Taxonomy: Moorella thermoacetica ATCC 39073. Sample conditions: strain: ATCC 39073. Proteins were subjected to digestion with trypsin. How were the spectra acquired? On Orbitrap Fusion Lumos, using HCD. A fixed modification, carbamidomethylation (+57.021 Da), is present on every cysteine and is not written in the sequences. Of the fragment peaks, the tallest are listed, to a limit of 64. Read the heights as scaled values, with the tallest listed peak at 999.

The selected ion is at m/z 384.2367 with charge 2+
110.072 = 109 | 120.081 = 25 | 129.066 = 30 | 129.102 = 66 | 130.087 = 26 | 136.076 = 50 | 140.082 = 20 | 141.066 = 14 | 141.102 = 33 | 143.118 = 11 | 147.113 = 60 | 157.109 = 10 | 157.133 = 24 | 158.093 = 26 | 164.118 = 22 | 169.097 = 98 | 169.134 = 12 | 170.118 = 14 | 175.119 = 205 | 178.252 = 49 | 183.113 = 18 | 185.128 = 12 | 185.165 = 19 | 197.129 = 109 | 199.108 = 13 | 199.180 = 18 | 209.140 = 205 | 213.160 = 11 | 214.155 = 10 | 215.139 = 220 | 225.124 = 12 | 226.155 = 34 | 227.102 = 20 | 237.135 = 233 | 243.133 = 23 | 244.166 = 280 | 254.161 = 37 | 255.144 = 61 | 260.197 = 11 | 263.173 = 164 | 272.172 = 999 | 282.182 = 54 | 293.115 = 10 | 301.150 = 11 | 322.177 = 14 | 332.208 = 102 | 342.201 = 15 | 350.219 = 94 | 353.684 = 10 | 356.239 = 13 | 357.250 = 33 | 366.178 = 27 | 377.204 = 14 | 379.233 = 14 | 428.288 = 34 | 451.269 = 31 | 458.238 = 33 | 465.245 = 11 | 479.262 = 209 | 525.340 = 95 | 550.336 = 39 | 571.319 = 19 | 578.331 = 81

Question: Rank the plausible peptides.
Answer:
1) EIPAIPK (near certain, 99%)

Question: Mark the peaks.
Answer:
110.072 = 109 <?> | 120.081 = 25 <?> | 129.066 = 30 <?> | 129.102 = 66 <y1-H2O> | 130.087 = 26 <y1-NH3> | 136.076 = 50 <?> | 140.082 = 20 <?> | 141.066 = 14 <?> | 141.102 = 33 <?> | 143.118 = 11 <?> | 147.113 = 60 <y1> | 157.109 = 10 <?> | 157.133 = 24 <?> | 158.093 = 26 <?> | 164.118 = 22 <?> | 169.097 = 98 <?> | 169.134 = 12 <?> | 170.118 = 14 <?> | 175.119 = 205 <?> | 178.252 = 49 <?> | 183.113 = 18 <?> | 185.128 = 12 <?> | 185.165 = 19 <?> | 197.129 = 109 <?> | 199.108 = 13 <?> | 199.180 = 18 <?> | 209.140 = 205 <?> | 213.160 = 11 <?> | 214.155 = 10 <?> | 215.139 = 220 <a2> | 225.124 = 12 <b2-H2O> | 226.155 = 34 <y2-H2O> | 227.102 = 20 <?> | 237.135 = 233 <?> | 243.133 = 23 <b2> | 244.166 = 280 <y2> | 254.161 = 37 <?> | 255.144 = 61 <?> | 260.197 = 11 <?> | 263.173 = 164 <y5(2+)> | 272.172 = 999 <?> | 282.182 = 54 <int IPA> | 293.115 = 10 <?> | 301.150 = 11 <?> | 322.177 = 14 <b3-H2O> | 332.208 = 102 <?> | 342.201 = 15 <?> | 350.219 = 94 <?> | 353.684 = 10 <?> | 356.239 = 13 <?> | 357.250 = 33 <y3> | 366.178 = 27 <?> | 377.204 = 14 <?> | 379.233 = 14 <int PAIP> | 428.288 = 34 <y4> | 451.269 = 31 <?> | 458.238 = 33 <?> | 465.245 = 11 <?> | 479.262 = 209 <?> | 525.340 = 95 <y5> | 550.336 = 39 <?> | 571.319 = 19 <?> | 578.331 = 81 <?>

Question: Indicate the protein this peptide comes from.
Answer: Anaerobic dimethyl sulfoxide reductase, A subunit, DmsA/YnfE (Moth_1386, Q2RIP0), residues 656 to 662; number of other genes with the same peptide: 1.